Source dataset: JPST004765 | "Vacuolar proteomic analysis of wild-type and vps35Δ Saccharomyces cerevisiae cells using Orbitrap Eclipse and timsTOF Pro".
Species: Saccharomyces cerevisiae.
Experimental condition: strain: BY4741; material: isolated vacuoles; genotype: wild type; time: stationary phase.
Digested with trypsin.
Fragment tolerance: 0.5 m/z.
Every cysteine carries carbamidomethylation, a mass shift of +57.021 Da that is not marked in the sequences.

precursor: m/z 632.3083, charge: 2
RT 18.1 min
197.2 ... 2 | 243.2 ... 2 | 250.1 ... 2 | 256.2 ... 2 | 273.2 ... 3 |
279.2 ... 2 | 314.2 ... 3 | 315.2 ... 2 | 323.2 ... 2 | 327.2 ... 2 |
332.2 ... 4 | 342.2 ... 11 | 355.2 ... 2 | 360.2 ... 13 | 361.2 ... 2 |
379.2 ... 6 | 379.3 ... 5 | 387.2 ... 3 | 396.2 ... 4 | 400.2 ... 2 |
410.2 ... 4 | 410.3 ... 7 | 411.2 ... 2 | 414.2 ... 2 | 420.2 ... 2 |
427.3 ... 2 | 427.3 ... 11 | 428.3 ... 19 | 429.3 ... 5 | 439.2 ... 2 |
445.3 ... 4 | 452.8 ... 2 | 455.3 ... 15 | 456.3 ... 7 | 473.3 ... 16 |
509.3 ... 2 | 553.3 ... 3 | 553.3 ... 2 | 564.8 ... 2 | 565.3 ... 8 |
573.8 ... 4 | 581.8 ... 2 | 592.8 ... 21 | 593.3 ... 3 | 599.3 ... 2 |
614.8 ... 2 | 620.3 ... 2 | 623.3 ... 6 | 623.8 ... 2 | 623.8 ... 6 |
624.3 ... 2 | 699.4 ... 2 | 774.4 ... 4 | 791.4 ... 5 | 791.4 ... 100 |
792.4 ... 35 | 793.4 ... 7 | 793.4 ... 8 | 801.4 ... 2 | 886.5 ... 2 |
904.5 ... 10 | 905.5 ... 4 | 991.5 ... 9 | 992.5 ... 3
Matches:
- TGNSLPEWGFR (0.99)
Modified residues: none; Elemental formula: C57H82N16O17; Error: -1.8 ppm; Share of listed intensity explained: 59%; Source protein: Dolichyl-phosphate-mannose--protein mannosyltransferase 2 (PMT2, P31382); Taxon: Saccharomyces cerevisiae; Specificity: one end was not made by the enzyme; Order not shown by the fragments: T1-N3, P6-E7, G9-R11
Peaks accounted for:
256.2 b3-NH3
273.2 b3
332.2 a4
342.2 b4-H2O
360.2 b4
379.2 y3
396.2 y6²⁺
445.3 a5
452.8 y7²⁺
455.3 b5-H2O
473.3 b5
565.3 y4
699.4 b7
774.4 y6-NH3
791.4 y6
792.4 y6 M+1
886.5 y7-H2O
904.5 y7
905.5 y7 M+1
991.5 y8
992.5 y8 M+1